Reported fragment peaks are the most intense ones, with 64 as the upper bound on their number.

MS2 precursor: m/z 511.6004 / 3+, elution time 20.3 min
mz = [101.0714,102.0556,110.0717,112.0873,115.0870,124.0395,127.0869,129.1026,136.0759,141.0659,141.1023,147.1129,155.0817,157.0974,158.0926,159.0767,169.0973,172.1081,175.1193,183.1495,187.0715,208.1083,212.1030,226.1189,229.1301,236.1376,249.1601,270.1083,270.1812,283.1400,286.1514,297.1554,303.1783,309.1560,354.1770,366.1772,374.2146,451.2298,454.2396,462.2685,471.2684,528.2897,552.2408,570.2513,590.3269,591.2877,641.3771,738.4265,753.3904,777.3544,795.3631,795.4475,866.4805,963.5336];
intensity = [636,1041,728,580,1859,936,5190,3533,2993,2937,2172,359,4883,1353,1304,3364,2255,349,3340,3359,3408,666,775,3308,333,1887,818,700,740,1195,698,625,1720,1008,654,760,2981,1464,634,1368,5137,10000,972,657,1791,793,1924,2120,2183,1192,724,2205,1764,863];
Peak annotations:
m/z 528.2897: y6
m/z 127.0869: internal GP-CO
m/z 471.2684: y5
m/z 155.0817: internal GP
m/z 187.0715: b2
m/z 159.0767: a2
m/z 175.1193: y1
m/z 226.1189: internal GPA
m/z 374.2146: y4
m/z 169.0973: internal PA
m/z 795.4475: y9
m/z 141.1023: internal PA-CO
m/z 738.4265: y8
m/z 641.3771: y7
m/z 236.1376: y5 2+
m/z 866.4805: y10
m/z 303.1783: y3
m/z 451.2298: internal PAGPAG
m/z 158.0926: y1-NH3
m/z 283.1400: internal GPAG
m/z 777.3544: b10-H2O
m/z 102.0556: E immonium
m/z 552.2408: b7-H2O
m/z 963.5336: y11
m/z 795.3631: b10
m/z 270.1083: b3-H2O
m/z 286.1514: y3-NH3
m/z 570.2513: b7
m/z 454.2396: y5-NH3
m/z 297.1554: internal AGPA
m/z 112.0873: R-NH3 immonium
m/z 229.1301: y2-NH3
Suggested sequence: GETGPAGPAGPIGPAGAR, probability 0.99
Modified residues: none; Chemical formula: C65H105N21O22; Calculated mass: 1531.7743 Da; Error: +3.3 ppm; From protein: Collagen alpha-1(I) chain (Col1a1, P11087); Location: 1056-1073; Taxon: Mus musculus; Neutral mass: 1531.779 Da
Likely co-fragmented peptide: GVLYQTVSR (2+, m/z 511.79): b2 157.0974, b3 270.1812, y4 462.2685, y5 590.3269, y6 753.3904

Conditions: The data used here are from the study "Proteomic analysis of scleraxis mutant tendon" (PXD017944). This sample is of Mus musculus origin. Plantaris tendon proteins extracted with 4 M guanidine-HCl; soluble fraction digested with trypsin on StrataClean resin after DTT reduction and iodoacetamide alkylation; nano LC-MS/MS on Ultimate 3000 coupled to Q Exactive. Experimental condition: material: plantaris tendon; genotype: scleraxis mutant; treatment: mechanical overload; time: 7 days overload; extract: 4 M guanidine-HCl soluble fraction. Digest: trypsin. The measurements were made on Q Exactive.